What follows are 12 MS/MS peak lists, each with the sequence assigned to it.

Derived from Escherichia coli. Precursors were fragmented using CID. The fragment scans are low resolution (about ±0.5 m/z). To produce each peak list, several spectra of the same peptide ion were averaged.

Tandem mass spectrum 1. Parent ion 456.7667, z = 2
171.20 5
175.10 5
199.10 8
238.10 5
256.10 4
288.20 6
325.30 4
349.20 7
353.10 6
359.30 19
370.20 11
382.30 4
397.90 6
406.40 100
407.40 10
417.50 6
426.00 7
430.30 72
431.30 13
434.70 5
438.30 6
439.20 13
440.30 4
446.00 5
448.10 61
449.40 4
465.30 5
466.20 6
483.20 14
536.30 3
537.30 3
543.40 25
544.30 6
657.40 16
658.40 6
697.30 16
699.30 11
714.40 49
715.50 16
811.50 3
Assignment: TPGNIAAIR - 99%
Formula: C39H69N13O12
Fragment ions: y1 175.10; y2 288.20; y3 359.30; y4 430.30; y5 543.40; y6 657.40; y7 714.40; y8 811.50; y8(2+) 406.40; b2 199.10; b3 256.10; b4 370.20; b5 483.20; y7-NH3 697.30; b3-H2O 238.10; b4-NH3 353.10; b5-H2O 465.30; b5-NH3 466.20; b6-H2O 536.30; a2 171.20; precursor-H2O(2+) 448.10; y4 M+1 431.30; y5 M+1 544.30; y6 M+1 658.40; y7 M+1 715.50

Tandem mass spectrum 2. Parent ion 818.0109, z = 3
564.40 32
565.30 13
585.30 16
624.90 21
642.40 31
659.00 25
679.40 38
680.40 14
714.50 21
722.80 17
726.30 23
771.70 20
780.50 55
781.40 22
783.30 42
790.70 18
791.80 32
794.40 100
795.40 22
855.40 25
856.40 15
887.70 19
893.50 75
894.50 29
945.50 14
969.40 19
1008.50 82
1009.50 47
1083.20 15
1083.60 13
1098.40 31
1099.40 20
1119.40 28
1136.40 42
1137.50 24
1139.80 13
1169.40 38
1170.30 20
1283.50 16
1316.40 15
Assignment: WHC(+57.02)LEENEAM(+15.99)QDVDDFELR - 99%
Formula: C103H150N28O38S2
Fragment ions: y4 564.40; y5 679.40; y6 794.40; y7 893.50; y8 1008.50; y10 1283.50; y10(2+) 642.40; b5 726.30; b6 855.40; b7 969.40; b8 1098.40; b9 1169.40; b9(2+) 585.30; b10 1316.40; b10(2+) 659.00; b11(2+) 722.80; b12(2+) 780.50; b14(2+) 887.70; b17(2+) 1083.20; b18(2+) 1139.80; y4 M+1 565.30; y5 M+1 680.40; y6 M+1 795.40; b6 M+1 856.40; y7 M+1 894.50; y8 M+1 1009.50; b8 M+1 1099.40; b9 M+1 1170.30

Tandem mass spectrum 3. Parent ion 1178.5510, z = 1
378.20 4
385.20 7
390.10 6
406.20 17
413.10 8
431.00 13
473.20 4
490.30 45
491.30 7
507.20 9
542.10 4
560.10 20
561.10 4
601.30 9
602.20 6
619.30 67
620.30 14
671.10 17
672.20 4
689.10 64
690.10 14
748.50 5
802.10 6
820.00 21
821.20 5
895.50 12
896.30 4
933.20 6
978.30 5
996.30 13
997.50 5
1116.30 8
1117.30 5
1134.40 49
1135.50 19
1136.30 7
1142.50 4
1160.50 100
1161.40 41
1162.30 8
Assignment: Q(-17.03)ATFEEMIAR - 99%
Formula: C51H79N13O17S
Fragment ions: y4 490.30; y5 619.30; y7 895.50; y8 996.30; b4 431.00; b5 560.10; b6 689.10; b7 820.00; y5-H2O 601.30; b5-H2O 542.10; b6-H2O 671.10; precursor-H2O 1160.50; y4 M+1 491.30; b5 M+1 561.10; y5 M+1 620.30; b6-H2O M+1 672.20; b6 M+1 690.10

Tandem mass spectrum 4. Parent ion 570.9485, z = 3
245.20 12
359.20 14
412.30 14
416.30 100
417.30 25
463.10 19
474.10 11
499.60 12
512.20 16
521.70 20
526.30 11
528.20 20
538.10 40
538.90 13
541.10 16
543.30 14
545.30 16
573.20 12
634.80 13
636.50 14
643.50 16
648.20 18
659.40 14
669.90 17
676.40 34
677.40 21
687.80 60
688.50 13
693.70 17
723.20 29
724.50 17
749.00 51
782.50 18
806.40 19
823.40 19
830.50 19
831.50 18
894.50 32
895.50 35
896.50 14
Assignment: VDPNFPFAM(+15.99)LFPGSR - 99%
Formula: C80H115N19O21S
Fragment ions: y4 416.30; y6 676.40; y7 823.40; y7(2+) 412.30; y8 894.50; y11(2+) 643.50; y13(2+) 749.00; b5 573.20; y6-NH3 659.40; b12-H2O(2+) 687.80; y5-H2O or a5 545.30; y14(2+) or y7-NH3 806.40; y4 M+1 417.30

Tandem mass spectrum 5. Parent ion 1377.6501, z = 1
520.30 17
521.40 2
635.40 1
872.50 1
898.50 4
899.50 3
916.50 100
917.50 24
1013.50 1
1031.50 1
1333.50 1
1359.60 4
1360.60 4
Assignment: SMQDPIADMLTR - 90%
Formula: C56H96N16O20S2
Fragment ions: y4 520.30; y8 916.50; precursor-H2O 1359.60; y4 M+1 521.40; y8 M+1 917.50

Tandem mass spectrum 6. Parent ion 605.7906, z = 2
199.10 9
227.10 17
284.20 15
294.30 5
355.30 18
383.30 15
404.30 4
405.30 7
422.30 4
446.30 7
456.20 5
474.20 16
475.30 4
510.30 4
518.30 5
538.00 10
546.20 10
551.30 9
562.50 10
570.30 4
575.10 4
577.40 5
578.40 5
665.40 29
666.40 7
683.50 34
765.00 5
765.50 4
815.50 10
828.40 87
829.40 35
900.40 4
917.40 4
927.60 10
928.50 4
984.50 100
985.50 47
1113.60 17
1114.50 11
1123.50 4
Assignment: PEGVYNEQFK - 99%
Formula: C55H79N13O18
Fragment ions: y2 294.30; y3 422.30; y4 551.30; y5 665.40; y6 828.40; y7 927.60; y8 984.50; y9 1113.60; b2 227.10; b3 284.20; b4 383.30; b5 546.20; b8 917.40; y3-H2O 404.30; y3-NH3 405.30; b8-NH3 900.40; a2 199.10; a4 355.30; a5 518.30; y5 M+1 666.40; y6 M+1 829.40; y7 M+1 928.50; y8 M+1 985.50; y9 M+1 1114.50

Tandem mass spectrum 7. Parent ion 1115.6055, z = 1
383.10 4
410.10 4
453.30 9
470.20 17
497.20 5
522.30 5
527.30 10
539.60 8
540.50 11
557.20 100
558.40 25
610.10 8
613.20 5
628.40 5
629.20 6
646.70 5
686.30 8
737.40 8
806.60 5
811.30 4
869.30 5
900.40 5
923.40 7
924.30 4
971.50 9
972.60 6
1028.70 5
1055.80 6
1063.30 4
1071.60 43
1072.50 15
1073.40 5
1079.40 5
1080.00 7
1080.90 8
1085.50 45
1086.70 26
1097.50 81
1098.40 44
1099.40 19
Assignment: SGALTESPVVR - 99%
Formula: C47H82N14O17
Fragment ions: y4 470.20; y5 557.20; y9 971.50; y4-NH3 453.30; b10-H2O 923.40; precursor-H2O 1097.50; b10-H2O M+1 924.30; y9 M+1 972.60

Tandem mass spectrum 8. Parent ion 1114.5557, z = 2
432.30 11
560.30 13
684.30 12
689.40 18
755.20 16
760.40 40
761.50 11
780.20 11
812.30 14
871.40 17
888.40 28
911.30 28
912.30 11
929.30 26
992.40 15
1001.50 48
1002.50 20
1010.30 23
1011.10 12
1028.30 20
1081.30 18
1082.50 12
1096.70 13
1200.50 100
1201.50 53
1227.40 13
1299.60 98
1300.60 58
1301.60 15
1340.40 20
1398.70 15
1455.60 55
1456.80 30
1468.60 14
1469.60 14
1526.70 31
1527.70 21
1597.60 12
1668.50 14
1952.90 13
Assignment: TLDDDAAAGVVAQLQAEQGVEK - 99%
Formula: C93H154N26O37
Fragment ions: y4 432.30; y6 689.40; y7 760.40; y8 888.40; y9 1001.50; y11 1200.50; y12 1299.60; y13 1398.70; y14 1455.60; y15 1526.70; y16 1597.60; b10 929.30; b11 1028.30; b13 1227.40; b14 1340.40; b15 1468.60; b20 1952.90; y8-NH3 871.40; b7-H2O 684.30; b8-H2O 755.20; b9-H2O 812.30; b10-H2O 911.30; b11-H2O 1010.30; b12-H2O 1081.30; y5 or b5 560.30; b17 or y17 1668.50; y7 M+1 761.50; b10-H2O M+1 912.30; y9 M+1 1002.50; b12-H2O M+1 1082.50; y11 M+1 1201.50; y12 M+1 1300.60; b15 M+1 1469.60; y15 M+1 1527.70

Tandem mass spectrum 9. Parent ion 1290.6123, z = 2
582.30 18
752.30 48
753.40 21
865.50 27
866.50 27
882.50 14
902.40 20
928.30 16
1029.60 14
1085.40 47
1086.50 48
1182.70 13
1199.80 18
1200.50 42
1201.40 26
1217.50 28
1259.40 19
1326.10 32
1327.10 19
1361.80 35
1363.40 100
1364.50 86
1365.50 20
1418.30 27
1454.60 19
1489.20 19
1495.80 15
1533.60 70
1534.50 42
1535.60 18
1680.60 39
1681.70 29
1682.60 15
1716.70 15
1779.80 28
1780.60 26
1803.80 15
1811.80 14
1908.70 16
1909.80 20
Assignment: SALTEGLEVM(+15.99)GIYDGYLGLYEDR - 90%
Formula: C114H174N26O40S
Fragment ions: y4 582.30; y6 752.30; y7 865.50; y9 1085.40; y10 1200.50; y11 1363.40; y13 1533.60; y14 1680.60; y15 1779.80; y16 1908.70; b12 1217.50; b9-H2O 882.50; b11-H2O 1086.50; y6 M+1 753.40; y10 M+1 1201.40; y11 M+1 1364.50; y13 M+1 1534.50; y14 M+1 1681.70; y16 M+1 1909.80

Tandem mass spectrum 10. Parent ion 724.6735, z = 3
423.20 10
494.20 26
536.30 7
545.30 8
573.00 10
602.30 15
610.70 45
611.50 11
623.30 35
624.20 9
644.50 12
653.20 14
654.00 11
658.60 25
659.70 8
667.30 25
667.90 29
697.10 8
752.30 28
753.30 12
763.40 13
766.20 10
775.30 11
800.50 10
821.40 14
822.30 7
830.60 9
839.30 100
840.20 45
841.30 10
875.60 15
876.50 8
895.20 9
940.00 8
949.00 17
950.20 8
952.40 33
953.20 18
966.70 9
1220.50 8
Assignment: VHLADGLGPDNMLSEEAM(+15.99)TR - 99%
Formula: C89H146N26O33S2
Fragment ions: y3 423.20; y4 494.20; y5 623.30; y6 752.30; y7 839.30; y8 952.40; b5 536.30; b8 763.40; b11(2+) 545.30; b12 1220.50; b12(2+) 610.70; b13(2+) 667.30; b15(2+) 775.30; b17(2+) 875.60; b18(2+) 949.00; y7-H2O 821.40; b18-H2O(2+) 940.00; y5 M+1 624.20; y6 M+1 753.30; y7 M+1 840.20

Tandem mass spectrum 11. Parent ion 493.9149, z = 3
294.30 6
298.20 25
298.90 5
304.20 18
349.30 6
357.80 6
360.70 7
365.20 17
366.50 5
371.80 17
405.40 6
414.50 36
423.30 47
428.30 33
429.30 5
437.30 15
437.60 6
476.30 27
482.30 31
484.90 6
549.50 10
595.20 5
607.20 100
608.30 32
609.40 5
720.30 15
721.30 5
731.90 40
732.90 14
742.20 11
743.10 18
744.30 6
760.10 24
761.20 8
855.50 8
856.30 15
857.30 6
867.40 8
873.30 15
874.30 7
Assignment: QTHMDFIIEAFK - 90%
Formula: C68H102N16O19S
Fragment ions: y3 365.20; y5 607.20; y5(2+) 304.20; y6 720.30; y6(2+) 360.70; y7 867.40; b6 760.10; b7 873.30; b7(2+) 437.30; b5-H2O 595.20; b6-H2O 742.20; b6-H2O(2+) 371.80; b7-NH3 856.30; b7-H2O(2+) 428.30; y5 M+1 608.30; y6 M+1 721.30; b6 M+1 761.20; b7-NH3 M+1 857.30; b7 M+1 874.30

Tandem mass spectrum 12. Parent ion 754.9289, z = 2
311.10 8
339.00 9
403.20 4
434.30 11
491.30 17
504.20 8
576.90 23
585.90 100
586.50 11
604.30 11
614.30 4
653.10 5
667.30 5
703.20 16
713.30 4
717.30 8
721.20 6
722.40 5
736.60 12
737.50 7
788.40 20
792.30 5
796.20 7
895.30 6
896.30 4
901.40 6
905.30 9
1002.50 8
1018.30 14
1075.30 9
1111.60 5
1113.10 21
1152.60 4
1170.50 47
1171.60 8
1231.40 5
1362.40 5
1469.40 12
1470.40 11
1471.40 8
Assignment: Q(-17.03)GAVPATIAIIGGVMK - 99%
Formula: C68H117N17O19S
Fragment ions: y4 434.30; y5 491.30; y6 604.30; y7 717.30; y8 788.40; y9 901.40; y10 1002.50; y12 1170.50; y12(2+) 585.90; b4 339.00; b8 721.20; b9 792.30; b10 905.30; b11 1018.30; b12 1075.30; b14 1231.40; b15 1362.40; y12-H2O 1152.60; y12-H2O(2+) 576.90; b8-H2O 703.20; a4 311.10; y12 M+1 1171.60